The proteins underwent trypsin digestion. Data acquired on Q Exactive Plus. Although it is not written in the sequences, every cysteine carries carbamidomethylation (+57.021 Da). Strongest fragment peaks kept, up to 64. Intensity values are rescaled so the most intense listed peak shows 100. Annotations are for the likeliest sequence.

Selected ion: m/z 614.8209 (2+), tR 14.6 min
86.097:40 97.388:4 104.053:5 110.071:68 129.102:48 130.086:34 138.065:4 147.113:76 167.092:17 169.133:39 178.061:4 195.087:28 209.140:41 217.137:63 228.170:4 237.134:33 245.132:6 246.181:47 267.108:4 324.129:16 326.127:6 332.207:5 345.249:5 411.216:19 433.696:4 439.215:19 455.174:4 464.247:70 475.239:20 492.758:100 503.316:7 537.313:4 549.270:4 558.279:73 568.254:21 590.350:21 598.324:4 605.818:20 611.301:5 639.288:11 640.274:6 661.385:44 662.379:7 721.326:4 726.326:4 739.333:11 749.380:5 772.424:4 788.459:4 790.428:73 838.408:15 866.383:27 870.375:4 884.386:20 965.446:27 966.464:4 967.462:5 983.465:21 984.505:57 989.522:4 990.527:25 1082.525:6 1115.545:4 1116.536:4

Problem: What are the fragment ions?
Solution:
- y1, 147.113
- y2, 246.181
- y3, 345.249
- y5, 503.316
- y6, 590.350
- y7, 661.385
- y8, 790.428
- y9^2+, 464.247
- y10, 984.505
- y10^2+, 492.758
- y11, 1115.545
- y11^2+, 558.279
- b2, 245.132
- b4, 439.215
- b5, 568.254
- b6, 639.288
- b7, 726.326
- b9, 884.386
- b10, 983.465
- b11, 1082.525
- y1-H2O, 129.102
- y1-NH3, 130.086
- y2-H2O, 228.170
- y8-H2O, 772.424
- y11-H2O^2+, 549.270
- b9-H2O, 866.383
- b9-H2O^2+, 433.696
- b10-H2O, 965.446
- a2, 217.137
- a4, 411.216
- p-H2O^2+, 605.818
- internal GH-CO, 167.092
- internal GH, 195.087
- internal HE, 267.108
- internal GHE, 324.129
- internal MGH, 326.127
- immonium L/I, 86.097
- immonium M, 104.053
- immonium H, 110.071

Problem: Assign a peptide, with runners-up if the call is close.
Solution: IMGHEASGTVVK
P(correct): 99%
Could also be: none

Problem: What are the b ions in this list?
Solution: b2, b4, b5, b6, b7, b9, b10 and b11.

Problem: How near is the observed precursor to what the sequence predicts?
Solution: Calculated m/z: 614.8214; error: -0.7 ppm.

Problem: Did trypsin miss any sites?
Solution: None were missed.